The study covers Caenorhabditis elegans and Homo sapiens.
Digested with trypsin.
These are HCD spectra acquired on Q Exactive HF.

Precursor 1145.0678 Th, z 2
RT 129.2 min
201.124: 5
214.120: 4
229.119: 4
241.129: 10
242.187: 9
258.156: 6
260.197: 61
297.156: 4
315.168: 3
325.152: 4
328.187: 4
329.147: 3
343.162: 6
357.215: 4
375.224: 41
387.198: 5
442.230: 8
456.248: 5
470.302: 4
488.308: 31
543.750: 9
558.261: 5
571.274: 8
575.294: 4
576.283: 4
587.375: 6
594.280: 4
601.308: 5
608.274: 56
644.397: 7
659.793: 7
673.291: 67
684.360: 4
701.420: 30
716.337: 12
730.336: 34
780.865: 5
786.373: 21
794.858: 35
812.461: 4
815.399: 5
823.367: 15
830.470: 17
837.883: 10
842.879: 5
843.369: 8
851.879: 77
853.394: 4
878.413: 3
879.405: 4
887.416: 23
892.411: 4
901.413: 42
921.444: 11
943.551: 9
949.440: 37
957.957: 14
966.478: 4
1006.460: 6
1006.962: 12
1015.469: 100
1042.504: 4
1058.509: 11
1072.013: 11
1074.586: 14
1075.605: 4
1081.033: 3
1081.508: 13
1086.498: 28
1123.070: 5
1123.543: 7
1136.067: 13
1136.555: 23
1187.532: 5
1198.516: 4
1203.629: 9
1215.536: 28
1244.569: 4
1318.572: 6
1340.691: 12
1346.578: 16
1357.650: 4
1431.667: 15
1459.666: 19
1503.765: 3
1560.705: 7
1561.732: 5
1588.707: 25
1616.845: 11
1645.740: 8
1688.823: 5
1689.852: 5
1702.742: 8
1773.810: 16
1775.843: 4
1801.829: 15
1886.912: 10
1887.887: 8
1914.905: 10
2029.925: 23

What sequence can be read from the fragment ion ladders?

The neutral mass of the precursor (m/z 1145.0678, 2+) is 2288.121 Da.

The y ions, taken from the C-terminus, build up from water plus a proton (19.018):
y2 260.197: +241.179 = a gap (could be K + L/I, in either order)
y3 375.224: +115.027 = D
y4 488.308: +113.084 = L/I
y5 587.375: +99.067 = V
y6 644.397: +57.022 = G
y7 701.420: +57.023 = G
y8 830.470: +129.050 = E
y9 943.551: +113.081 = L/I
y10 1074.586: +131.035 = M
y11 1203.629: +129.043 = E
y12 1340.691: +137.062 = H
y13 1503.765: +163.074 = Y
y14 1616.845: +113.080 = L/I
From the final y ion to the full peptide (MH+): 672.28 = a gap that this step does not resolve

Reading the b ions from the N-terminus, with a proton (1.007) as the start:
b2 258.156: +257.149 = a gap (could be E + K, or R + T, in either order)
b3 387.198: +129.042 = E
b5 558.261: +171.063 = a gap (could be G + N, in either order)
b6 673.291: +115.030 = D
b7 786.373: +113.082 = L/I
b8 949.440: +163.067 = Y
b9 1086.498: +137.058 = H
b10 1215.536: +129.038 = E
b11 1346.578: +131.042 = M
b12 1459.666: +113.088 = L/I
b13 1588.707: +129.041 = E
b14 1645.740: +57.033 = G
b15 1702.742: +57.002 = G
b16 1801.829: +99.087 = V
b17 1914.905: +113.076 = L/I
b18 2029.925: +115.020 = D
Subtracting water and the last b ion from MH+: 241.19 = a gap (could be K + L/I, in either order)

That gives <257.149>E<171.063>DLYHEMLEGGVLD<241.179>; these steps do not settle the rest. L stands for leucine or isoleucine, which have the same mass.

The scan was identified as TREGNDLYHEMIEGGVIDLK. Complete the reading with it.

The gap of 257.149 is TR, calculated 257.149.
The gap of 171.063 is GN, calculated 171.064.
The gap of 241.179 is LK, calculated 241.179.
The peptide's calculated mass is 2288.111 Da.

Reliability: near certain
Marked peaks:
201.124 int. DL-CO
214.120 int. GGV
229.119 int. DL
241.129 b2-NH3
242.187 y2-H2O
258.156 b2
260.197 y2
328.187 int. VID
343.162 int. NDL
357.215 y3-H2O
375.224 y3
387.198 b3
470.302 y4-H2O
488.308 y4
558.261 b5
587.375 y5
608.274 b10++
644.397 y6
673.291 b6
701.420 y7
730.336 b12++
786.373 b7
794.858 b13++
812.461 y8-H2O
823.367 b14++
830.470 y8
842.879 b15-H2O++
843.369 b15-NH3++
851.879 b15++
892.411 b16-H2O++
901.413 b16++
921.444 a8
943.551 y9
949.440 b8
957.957 b17++
1006.460 b18-H2O++
1006.962 b18-NH3++
1015.469 b18++
1058.509 a9
1072.013 b19++
1074.586 y10
1086.498 b9
1136.067 precursor-H2O++
1136.555 precursor-NH3++
1198.516 b10-NH3
1203.629 y11
1215.536 b10
1340.691 y12
1346.578 b11
1431.667 a12
1459.666 b12
1503.765 y13
1560.705 a13
1588.707 b13
1616.845 y14
1645.740 b14
1702.742 b15
1801.829 b16
1886.912 a17
1914.905 b17
2029.925 b18